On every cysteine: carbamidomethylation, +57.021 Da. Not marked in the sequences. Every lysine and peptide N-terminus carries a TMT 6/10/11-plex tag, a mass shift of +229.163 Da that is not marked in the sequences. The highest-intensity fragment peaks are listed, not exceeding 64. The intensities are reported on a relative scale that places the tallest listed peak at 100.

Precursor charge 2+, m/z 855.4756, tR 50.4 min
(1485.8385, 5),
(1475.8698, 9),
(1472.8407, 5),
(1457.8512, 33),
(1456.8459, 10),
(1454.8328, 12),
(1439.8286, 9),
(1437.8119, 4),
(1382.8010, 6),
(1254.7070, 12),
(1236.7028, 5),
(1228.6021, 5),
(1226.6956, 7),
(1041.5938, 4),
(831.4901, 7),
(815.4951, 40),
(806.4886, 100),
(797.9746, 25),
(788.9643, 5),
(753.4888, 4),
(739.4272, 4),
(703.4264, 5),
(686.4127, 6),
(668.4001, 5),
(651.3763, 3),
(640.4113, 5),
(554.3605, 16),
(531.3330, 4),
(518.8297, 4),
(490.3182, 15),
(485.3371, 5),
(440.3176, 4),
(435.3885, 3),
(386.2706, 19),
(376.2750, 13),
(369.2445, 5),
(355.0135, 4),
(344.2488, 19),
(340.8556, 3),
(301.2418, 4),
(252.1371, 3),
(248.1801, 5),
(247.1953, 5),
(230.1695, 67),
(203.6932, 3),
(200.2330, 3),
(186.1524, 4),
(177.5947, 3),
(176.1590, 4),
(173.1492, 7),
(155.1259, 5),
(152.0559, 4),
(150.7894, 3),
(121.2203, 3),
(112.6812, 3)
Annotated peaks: 230.1695 = intact tag | 376.2750 = y1 | 386.2706 = b1 | 485.3371 = b2 | 490.3182 = y2 | 554.3605 = b3-H3PO4 | 668.4001 = b4-H3PO4 | 703.4264 = y4 | 806.4886 = precursor-H3PO4++ | 831.4901 = y5 | 1041.5938 = y7-NH3 | 1226.6956 = y9-H3PO4 | 1236.7028 = b9-H3PO4
Candidate sequences:
#1 RVS(+79.97)NIQNVNK (very strong)
Monoisotopic mass: 1708.9391 Da
Mass error: -1.4 ppm
From protein: Abnormal spindle-like microcephaly-associated protein (ASPM, Q8IZT6)
Protein positions: 168-177
Organism: Homo sapiens

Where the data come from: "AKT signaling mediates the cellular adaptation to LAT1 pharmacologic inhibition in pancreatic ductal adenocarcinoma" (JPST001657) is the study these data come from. Sample origin: Homo sapiens. The enzyme used for digestion was trypsin. For these measurements the instrument was Q Exactive.